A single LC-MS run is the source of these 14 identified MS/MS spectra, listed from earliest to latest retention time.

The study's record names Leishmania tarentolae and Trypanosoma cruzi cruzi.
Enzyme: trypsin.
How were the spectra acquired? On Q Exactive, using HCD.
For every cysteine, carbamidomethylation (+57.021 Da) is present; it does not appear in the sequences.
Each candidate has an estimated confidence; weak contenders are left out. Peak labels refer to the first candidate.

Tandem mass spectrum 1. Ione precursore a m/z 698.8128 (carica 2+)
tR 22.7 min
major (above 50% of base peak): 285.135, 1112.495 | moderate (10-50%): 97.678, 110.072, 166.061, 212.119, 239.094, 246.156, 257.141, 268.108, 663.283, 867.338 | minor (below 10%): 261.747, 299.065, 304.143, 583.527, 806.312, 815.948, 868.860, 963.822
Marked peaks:
246.156  y2+ +AR
663.283  y6+
1112.495  y10+
285.135  b2+ +FH
257.141  a2+
110.072  imm(H)
Peptide call: FHPSHQAACDAR
P(correct): 90%
Modified residues: only the fixed ones; Precursor error: +0.6 ppm; Protein match: Unspecified product (LtaPh_3669500, A0A640KX31)

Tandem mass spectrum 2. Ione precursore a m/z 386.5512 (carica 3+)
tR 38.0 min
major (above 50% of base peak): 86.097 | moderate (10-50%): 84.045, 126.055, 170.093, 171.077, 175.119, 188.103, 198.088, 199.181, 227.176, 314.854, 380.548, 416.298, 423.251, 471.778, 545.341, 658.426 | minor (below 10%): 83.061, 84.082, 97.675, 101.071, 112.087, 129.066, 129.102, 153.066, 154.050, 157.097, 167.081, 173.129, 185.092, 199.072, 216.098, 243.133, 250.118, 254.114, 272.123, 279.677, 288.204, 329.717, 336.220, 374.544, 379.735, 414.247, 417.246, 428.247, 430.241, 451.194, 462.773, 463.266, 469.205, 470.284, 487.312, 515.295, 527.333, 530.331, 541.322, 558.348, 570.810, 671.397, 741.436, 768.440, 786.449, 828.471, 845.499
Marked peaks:
175.119  y1+ +R
487.312  y4+ +GVR
558.348  y5+ +A
279.677  y5++
336.220  y6++ +L
379.735  y7++ +S
845.499  y8+ +S
423.251  y8++
471.778  y9++ +P
314.854  y9+++
515.295  y10++ +S
216.098  b2+ +QS
470.284  y4-NH3+
541.322  y5-NH3+
741.436  y7-NH3+
828.471  y8-NH3+
414.247  y8-H2O++
462.773  y9-H2O++
463.266  y9-NH3++
198.088  b2-H2O+
199.072  b2-NH3+
469.205  b5-H2O+
101.071  a1+
188.103  a2+
380.548  precursor-H2O+++
129.066  internal AG
129.102  internal GV-CO
157.097  internal GV
167.081  internal SP-H2O
185.092  internal SP
254.114  internal SPS-H2O
272.123  internal SPS
84.045  imm(Q-NH3)
86.097  imm(L/I)
112.087  imm(R-NH3)
Peptide call: QSPSSLAGVRR
P(correct): 99%
Modified residues: none; Precursor error: +0.4 ppm; Protein match: Phosphotyrosine protein phosphatase I domain-containing protein (LtaPh_0102000, A0A640K8P2)

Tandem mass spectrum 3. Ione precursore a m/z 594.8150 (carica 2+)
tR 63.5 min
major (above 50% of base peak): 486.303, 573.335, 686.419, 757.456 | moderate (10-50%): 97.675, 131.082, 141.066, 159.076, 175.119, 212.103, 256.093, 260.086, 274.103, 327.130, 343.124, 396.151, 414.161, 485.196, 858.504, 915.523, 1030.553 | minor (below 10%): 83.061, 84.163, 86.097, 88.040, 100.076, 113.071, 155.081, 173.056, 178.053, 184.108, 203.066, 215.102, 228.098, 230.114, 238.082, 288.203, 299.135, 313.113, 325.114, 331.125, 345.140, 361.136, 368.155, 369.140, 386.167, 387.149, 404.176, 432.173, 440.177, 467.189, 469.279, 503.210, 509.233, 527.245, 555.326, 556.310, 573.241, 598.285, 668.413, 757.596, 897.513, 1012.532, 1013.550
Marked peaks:
175.119  y1+ +R
288.203  y2+ +L
486.303  y4+ +PT
573.335  y5+ +S
686.419  y6+ +L
757.456  y7+ +A
858.504  y8+ +T
915.523  y9+ +G
1030.553  y10+ +D
159.076  b2+ +AS
274.103  b3+ +D
331.125  b4+ +G
432.173  b5+ +T
503.210  b6+ +A
469.279  y4-NH3+
555.326  y5-H2O+
556.310  y5-NH3+
668.413  y6-H2O+
897.513  y9-H2O+
141.066  b2-H2O+
256.093  b3-H2O+
313.113  b4-H2O+
414.161  b5-H2O+
485.196  b6-H2O+
598.285  b7-H2O+
131.082  a2+
404.176  a5+
173.056  internal DG
203.066  internal SD
212.103  internal GTA-H2O
230.114  internal GTA
260.086  internal SDG
345.140  internal DGTA
361.136  internal SDGT
86.097  imm(L/I)
88.040  imm(D)
Peptide call: ASDGTALSPTLR
P(correct): 99%
Modified residues: none; Precursor error: +0.7 ppm; Protein match: tRNA/rRNA methyltransferase SpoU type domain-containing protein (LtaPh_2418100, A0A640KIY7)

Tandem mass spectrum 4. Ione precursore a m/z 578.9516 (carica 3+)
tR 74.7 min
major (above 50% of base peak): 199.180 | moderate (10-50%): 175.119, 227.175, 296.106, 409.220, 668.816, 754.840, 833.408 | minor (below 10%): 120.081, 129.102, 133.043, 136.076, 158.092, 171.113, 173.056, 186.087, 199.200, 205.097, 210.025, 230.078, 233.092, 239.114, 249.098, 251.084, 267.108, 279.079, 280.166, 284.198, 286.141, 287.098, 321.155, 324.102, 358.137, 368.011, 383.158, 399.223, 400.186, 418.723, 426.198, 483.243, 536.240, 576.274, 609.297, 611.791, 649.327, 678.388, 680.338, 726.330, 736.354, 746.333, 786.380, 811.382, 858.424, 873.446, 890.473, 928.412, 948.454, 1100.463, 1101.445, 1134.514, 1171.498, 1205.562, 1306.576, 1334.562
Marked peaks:
175.119  y1+ +R
409.220  y3+ +AY
609.297  y5+ +AE
680.338  y6+ +A
418.723  y7++ +R
483.243  y8++ +E
576.274  y10++ +GE
611.791  y11++ +A
668.816  y12++ +N
726.330  y13++ +D
754.840  y14++ +G
811.382  y15++ +L
227.175  b2+ +LL
284.198  b3+ +G
399.223  b4+ +D
158.092  y1-NH3+
321.155  y2-NH3+
948.454  y8-NH3+
1134.514  y10-NH3+
1205.562  y11-NH3+
746.333  y14-NH3++
199.180  a2+
171.113  internal LG
173.056  internal GD
186.087  internal NA
230.078  internal DN
286.141  internal LGD
287.098  internal GDN
358.137  internal GDNA
400.186  internal LGDN
136.076  imm(Y)
Peptide call: LLGDNAGEERAAEAYR
P(correct): 99%
Modified residues: none; Precursor error: -0.2 ppm; Protein match: Pentacotripeptide-repeat region of PRORP domain-containing protein (LtaPh_2904451, A0A640KL19)

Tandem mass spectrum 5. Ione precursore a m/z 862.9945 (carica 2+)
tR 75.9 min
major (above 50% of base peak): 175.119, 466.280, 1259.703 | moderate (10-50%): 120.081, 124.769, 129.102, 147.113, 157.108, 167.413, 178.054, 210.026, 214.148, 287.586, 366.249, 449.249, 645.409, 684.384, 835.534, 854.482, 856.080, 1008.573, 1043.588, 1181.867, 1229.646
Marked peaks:
175.119  y1+ +R
466.280  y3+ +YK
1229.646  y10+
835.534  b7+
1259.703  b11+
157.108  y1-H2O+
449.249  y3-NH3+
366.249  b3-NH3+
854.482  precursor-NH3++
Peptide call: LLRIPLEHTADYKR
P(correct): 90%
Modified residues: none; Precursor error: +0.6 ppm; Protein match: Kinteoplast poly(A) polymerase complex 1 subunit (LtaPh_3228700, A0A640KPE5)

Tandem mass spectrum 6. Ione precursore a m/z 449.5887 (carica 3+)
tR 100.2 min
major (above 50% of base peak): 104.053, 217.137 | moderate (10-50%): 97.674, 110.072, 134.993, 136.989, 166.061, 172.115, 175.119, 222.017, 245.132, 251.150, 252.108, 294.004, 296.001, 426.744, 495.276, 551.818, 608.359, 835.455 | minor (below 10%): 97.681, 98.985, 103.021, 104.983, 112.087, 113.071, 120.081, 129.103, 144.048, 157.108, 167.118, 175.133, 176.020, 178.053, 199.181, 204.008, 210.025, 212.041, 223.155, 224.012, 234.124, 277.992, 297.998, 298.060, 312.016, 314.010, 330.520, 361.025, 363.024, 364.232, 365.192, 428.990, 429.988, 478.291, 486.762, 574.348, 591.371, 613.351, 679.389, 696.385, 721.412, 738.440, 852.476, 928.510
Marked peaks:
175.119  y1+ +R
478.291  y3+ +FR
591.371  y4+ +I
738.440  y5+ +F
852.476  y6+ +N
426.744  y6++
330.520  y7+++ +H
551.818  y8++ +I
608.359  y9++ +L
245.132  b2+ +ML
495.276  b4+ +IH
157.108  y1-H2O+
574.348  y4-NH3+
721.412  y5-NH3+
835.455  y6-NH3+
486.762  y7-NH3++
217.137  a2+
223.155  internal IH-CO
251.150  internal IH
252.108  internal HN
364.232  internal LIH
365.192  internal IHN
104.053  imm(M)
110.072  imm(H)
112.087  imm(R-NH3)
120.081  imm(F)
Peptide call: MLIHNFIFRR
P(correct): 99%
Modified residues: none; Precursor error: +0.1 ppm; Protein match: Potassium voltage-gated channel, putative (LtaPh_1915600, A0A640KG64)

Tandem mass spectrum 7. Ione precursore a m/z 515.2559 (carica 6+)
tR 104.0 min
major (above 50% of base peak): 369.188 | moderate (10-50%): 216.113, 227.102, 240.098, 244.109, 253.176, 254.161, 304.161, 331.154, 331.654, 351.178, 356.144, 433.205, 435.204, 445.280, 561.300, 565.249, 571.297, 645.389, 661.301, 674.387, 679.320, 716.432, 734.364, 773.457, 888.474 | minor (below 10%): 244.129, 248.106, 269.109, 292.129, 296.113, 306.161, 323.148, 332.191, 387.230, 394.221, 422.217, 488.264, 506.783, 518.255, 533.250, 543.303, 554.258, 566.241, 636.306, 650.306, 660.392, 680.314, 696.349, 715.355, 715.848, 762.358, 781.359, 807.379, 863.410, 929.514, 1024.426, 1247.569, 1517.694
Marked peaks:
304.161  y2+ +ER
433.205  y3+ +E
561.300  y4+ +K
674.387  y5+ +I
773.457  y6+ +V
387.230  y6++
888.474  y7+ +D
715.355  y11++
254.161  b2+ +RP
369.188  b3+ +D
679.320  b5+ +FY
807.379  b6+ +Q
351.178  b3-H2O+
661.301  b5-H2O+
331.154  b5-H2O++
331.654  b5-NH3++
227.102  internal PE
244.129  internal DK
292.129  internal YQ
323.148  internal GQH
356.144  internal PEE
422.217  internal VGQH
Peptide call: RPDFYQVGQHVDKSPEEWDVIKEER
P(correct): 90%
Modified residues: none; Precursor error: +0.8 ppm; Protein match: Enoyl-CoA hydratase/isomerase domain-containing protein (LtaPh_3633800, A0A640KUU3)

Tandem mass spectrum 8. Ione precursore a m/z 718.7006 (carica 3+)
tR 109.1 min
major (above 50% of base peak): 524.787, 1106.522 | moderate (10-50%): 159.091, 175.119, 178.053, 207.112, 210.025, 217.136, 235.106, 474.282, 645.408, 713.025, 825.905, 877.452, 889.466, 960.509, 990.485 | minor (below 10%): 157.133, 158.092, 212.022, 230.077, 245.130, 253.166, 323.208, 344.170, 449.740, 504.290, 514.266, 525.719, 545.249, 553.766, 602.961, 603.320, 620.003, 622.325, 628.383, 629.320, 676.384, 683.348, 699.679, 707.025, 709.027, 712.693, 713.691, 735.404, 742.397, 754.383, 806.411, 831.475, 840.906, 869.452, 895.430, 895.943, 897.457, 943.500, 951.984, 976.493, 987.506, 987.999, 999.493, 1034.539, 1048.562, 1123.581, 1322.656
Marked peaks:
175.119  y1+ +R
474.282  y3+ +LW
603.320  y4+ +E
1048.562  y8+
524.787  y8++
825.905  y15++
960.509  y17++ +LR
235.106  b2+ +YA
504.290  b4+ +LR
806.411  b8+
877.452  b9+ +A
1106.522  b11+ +ND
553.766  b11++
840.906  b16++
897.457  b17++ +L
990.485  b18++ +W
158.092  y1-NH3+
344.170  y2-NH3+
742.397  y5-NH3+
889.466  y6-NH3+
895.430  y16-NH3++
951.984  y17-NH3++
987.506  y18-NH3++
545.249  b11-NH3++
207.112  a2+
712.693  precursor-H2O+++
713.025  precursor-NH3+++
230.077  internal ND
159.091  imm(W)
987.999  y18-NH3++ iso1
Peptide call: YALRGSSAANDAAFRELWR
P(correct): 99%
Modified residues: none; Precursor error: +1.5 ppm; Protein match: Uncharacterized protein (LtaPh_1504100, A0A640KC04)

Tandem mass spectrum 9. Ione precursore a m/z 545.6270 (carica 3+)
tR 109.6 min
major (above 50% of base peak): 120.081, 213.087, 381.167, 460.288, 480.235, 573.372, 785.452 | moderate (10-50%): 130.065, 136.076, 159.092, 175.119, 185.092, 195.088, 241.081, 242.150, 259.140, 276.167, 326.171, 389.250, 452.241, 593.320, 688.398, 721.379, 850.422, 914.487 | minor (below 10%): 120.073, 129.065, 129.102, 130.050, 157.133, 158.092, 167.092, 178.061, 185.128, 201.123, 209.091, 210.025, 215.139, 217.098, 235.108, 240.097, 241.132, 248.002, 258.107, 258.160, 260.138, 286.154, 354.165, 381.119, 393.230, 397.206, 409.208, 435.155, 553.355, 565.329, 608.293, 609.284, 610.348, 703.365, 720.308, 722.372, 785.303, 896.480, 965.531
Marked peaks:
175.119  y1+ +R
276.167  y2+ +T
389.250  y3+ +I
460.288  y4+ +A
573.372  y5+ +I
688.398  y6+ +D
785.452  y7+ +P
393.230  y7++
914.487  y8+ +E
195.088  b2+ +GH
381.167  b3+ +W
480.235  b4+ +V
593.320  b5+ +L
721.379  b6+ +Q
850.422  b7+ +E
158.092  y1-NH3+
259.140  y2-NH3+
896.480  y8-H2O+
703.365  b6-H2O+
722.372  b13-NH3++
167.092  a2+
452.241  a4+
157.133  internal IA-CO
185.092  internal PD-CO
185.128  internal IA
213.087  internal PD
215.139  internal IT
240.097  internal QE-H2O
242.150  internal LQ
258.107  internal QE
258.160  internal WV-CO
286.154  internal WV
326.171  internal PDI
397.206  internal PDIA
159.092  imm(W)
Peptide call: GHWVLQEPDIAITR
P(correct): 99%
Modified residues: none; Precursor error: +0.9 ppm; Protein match: Uncharacterized protein (LtaPh_3007100, A0A640KT46)

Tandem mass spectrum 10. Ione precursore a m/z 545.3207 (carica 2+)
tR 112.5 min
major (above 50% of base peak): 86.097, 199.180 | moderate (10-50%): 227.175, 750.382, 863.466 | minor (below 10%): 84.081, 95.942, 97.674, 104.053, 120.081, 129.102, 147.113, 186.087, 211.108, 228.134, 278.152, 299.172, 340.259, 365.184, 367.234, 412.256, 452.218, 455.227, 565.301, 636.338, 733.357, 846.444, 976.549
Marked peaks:
147.113  y1+ +K
278.152  y2+ +M
365.184  y3+ +S
452.218  y4+ +S
565.301  y5+ +L
636.338  y6+ +A
750.382  y7+ +N
863.466  y8+ +L
976.549  y9+ +L
227.175  b2+ +LL
340.259  b3+ +L
129.102  y1-H2O+
733.357  y7-NH3+
846.444  y8-NH3+
199.180  a2+
186.087  internal NA
228.134  internal LN
299.172  internal LNA
412.256  internal LLNA
84.081  imm(K-NH3)
86.097  imm(L/I)
104.053  imm(M)
Peptide call: LLLNALSSMK
P(correct): 99%
Modified residues: none; Precursor error: +0.4 ppm; Protein match: CCHC-type domain-containing protein (LtaPh_3328900, A0A640KSM6)

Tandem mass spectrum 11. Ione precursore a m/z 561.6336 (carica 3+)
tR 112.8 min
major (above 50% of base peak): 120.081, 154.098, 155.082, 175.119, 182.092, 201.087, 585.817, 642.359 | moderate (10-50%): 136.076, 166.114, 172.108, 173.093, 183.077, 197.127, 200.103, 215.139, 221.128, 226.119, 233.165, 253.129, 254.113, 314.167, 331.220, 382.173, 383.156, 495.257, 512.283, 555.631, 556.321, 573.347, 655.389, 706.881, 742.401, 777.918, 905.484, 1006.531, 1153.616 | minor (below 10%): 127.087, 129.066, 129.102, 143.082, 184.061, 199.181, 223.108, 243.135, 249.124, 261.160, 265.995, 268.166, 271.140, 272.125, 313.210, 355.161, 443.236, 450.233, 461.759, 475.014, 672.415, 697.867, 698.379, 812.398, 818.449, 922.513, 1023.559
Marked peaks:
175.119  y1+ +R
331.220  y2+ +R
166.114  y2++
573.347  y4+ +LE
672.415  y5+ +V
922.513  y7+ +SY
461.759  y7++
1023.559  y8+ +T
512.283  y8++
585.817  y9++ +F
642.359  y10++ +I
706.881  y11++ +E
742.401  y12++ +A
777.918  y13++ +A
200.103  b2+ +QA
271.140  b3+ +A
313.210  y2-H2O+
443.236  y3-NH3+
556.321  y4-NH3+
655.389  y5-NH3+
818.449  y6-NH3+
905.484  y7-NH3+
1006.531  y8-NH3+
182.092  b2-H2O+
183.077  b2-NH3+
253.129  b3-H2O+
254.113  b3-NH3+
382.173  b4-H2O+
383.156  b4-NH3+
495.257  b5-H2O+
172.108  a2+
555.631  precursor-H2O+++
143.082  internal AA
173.093  internal AE-CO
201.087  internal AE
215.139  internal EI-CO
221.128  internal FT-CO
233.165  internal IF-CO
243.135  internal EI
249.124  internal FT
261.160  internal IF
272.125  internal AAE
120.081  imm(F)
136.076  imm(Y)
Peptide call: QAAEIFTSYVLERR
P(correct): 99%
Modified residues: none; Precursor error: +0.1 ppm; Protein match: Enoyl-CoA hydratase/isomerase domain-containing protein (LtaPh_3633800, A0A640KUU3)

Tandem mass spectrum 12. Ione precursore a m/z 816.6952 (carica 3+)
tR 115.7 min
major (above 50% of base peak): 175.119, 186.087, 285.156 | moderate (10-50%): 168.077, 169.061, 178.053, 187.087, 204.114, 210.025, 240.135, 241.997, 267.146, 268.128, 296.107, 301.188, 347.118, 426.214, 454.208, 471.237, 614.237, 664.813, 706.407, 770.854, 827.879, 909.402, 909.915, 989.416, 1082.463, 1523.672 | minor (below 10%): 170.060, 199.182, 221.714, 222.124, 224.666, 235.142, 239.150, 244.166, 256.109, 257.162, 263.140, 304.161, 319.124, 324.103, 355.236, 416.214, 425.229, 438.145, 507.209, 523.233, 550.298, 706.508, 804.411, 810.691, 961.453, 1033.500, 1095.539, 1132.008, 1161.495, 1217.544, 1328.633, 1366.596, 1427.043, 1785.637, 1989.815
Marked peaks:
175.119  y1+ +R
304.161  y2+ +E
550.298  y4+ +FV
706.407  y5+ +R
1328.633  y10+
664.813  y10++
770.854  y12++ +PD
827.879  y13++ +N
909.402  y14++ +Y
989.416  y15++ +C
1082.463  y16++ +W
1132.008  y17++ +V
186.087  b2+ +QG
285.156  b3+ +V
471.237  b4+ +W
804.411  y6-NH3+
1095.539  y8-NH3+
1523.672  y12-NH3+
168.077  b2-H2O+
169.061  b2-NH3+
267.146  b3-H2O+
268.128  b3-NH3+
454.208  b4-NH3+
614.237  b5-NH3+
257.162  a3+
810.691  precursor-H2O+++
296.107  internal CY-CO
319.124  internal WC-CO
324.103  internal CY
347.118  internal WC
438.145  internal CYN
Peptide call: QGVWCYNPDSEQYDRFVER
P(correct): 99%
Modified residues: only the fixed ones; Precursor error: +1.5 ppm; Protein match: Uncharacterized protein (LtaPh_3028000, A0A640KTM2)

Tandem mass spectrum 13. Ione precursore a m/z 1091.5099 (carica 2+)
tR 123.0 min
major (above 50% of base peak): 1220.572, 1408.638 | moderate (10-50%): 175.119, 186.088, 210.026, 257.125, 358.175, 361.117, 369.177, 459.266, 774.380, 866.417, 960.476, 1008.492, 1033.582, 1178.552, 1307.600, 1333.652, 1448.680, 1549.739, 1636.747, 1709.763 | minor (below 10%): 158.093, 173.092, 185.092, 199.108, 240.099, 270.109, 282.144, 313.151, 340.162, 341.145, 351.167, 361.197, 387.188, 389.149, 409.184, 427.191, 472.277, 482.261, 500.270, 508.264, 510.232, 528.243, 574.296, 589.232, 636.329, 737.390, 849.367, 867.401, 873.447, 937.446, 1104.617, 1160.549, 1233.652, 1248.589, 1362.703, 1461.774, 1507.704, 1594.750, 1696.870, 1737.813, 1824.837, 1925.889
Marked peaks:
175.119  y1+ +R
361.197  y2+ +W
508.264  y3+ +F
636.329  y4+ +Q
866.417  y6+ +TE
937.446  y7+ +A
1008.492  y8+ +A
1220.572  y10+ +PD
1333.652  y11+ +L
1448.680  y12+ +D
1549.739  y13+ +T
1636.747  y14+ +S
1737.813  y15+ +T
1824.837  y16+ +S
1925.889  y17+ +T
186.088  b2+ +NA
257.125  b3+ +A
358.175  b4+ +T
849.367  b9+
240.099  b3-NH3+
340.162  b4-H2O+
341.145  b4-NH3+
427.191  b5-H2O+
528.243  b6-H2O+
158.093  a2+
173.092  internal AT
Peptide call: NAATSTSTDLPDAATEQFWR
P(correct): 99%
Modified residues: none; Precursor error: +3.6 ppm; Protein match: Uncharacterized protein (LtaPh_0202800, A0A640K837)

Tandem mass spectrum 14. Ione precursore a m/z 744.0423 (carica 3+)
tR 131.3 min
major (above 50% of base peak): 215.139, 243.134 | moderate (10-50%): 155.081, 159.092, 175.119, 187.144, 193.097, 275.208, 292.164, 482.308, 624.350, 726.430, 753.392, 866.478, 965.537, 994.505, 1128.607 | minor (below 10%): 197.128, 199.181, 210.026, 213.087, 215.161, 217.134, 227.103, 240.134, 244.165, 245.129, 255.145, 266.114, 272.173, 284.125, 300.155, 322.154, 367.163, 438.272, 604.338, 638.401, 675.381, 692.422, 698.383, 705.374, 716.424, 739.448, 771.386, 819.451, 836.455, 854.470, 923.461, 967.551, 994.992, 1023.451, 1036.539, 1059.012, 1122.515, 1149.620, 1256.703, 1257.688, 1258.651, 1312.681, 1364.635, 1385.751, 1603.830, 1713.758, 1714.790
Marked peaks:
275.208  y2+ +KK
438.272  y3+ +Y
624.350  y4+ +W
753.392  y5+ +E
866.478  y6+ +L
965.537  y7+ +V
1128.607  y8+ +Y
1256.703  y9+ +K
1385.751  y10+ +E
1603.830  y12+ +SM
994.505  y16++
1059.012  y17++ +E
243.134  b2+ +LE
300.155  b3+ +G
1364.635  b12+
215.139  a2+
155.081  internal GP
227.103  internal PE
266.114  internal EGP-H2O
284.125  internal EGP
292.164  internal KY
159.092  imm(W)
Peptide call: LEGPETSMEKYVLEWYKK
P(correct): 99%
Modified residues: none; Precursor error: +1.0 ppm; Protein match: Uncharacterized protein (LtaPh_1513400, A0A640KIL4)
Probable co-eluting peptide: AVATVHDTQLLLLDTPGIVPR [z=3] - y1+ 175.119, y2+ 272.173, y6+ 638.401, y7+ 739.448, y8+ 854.470, b9+ 923.461, y9+ 967.551, b10+ 1036.539, b11+ 1149.620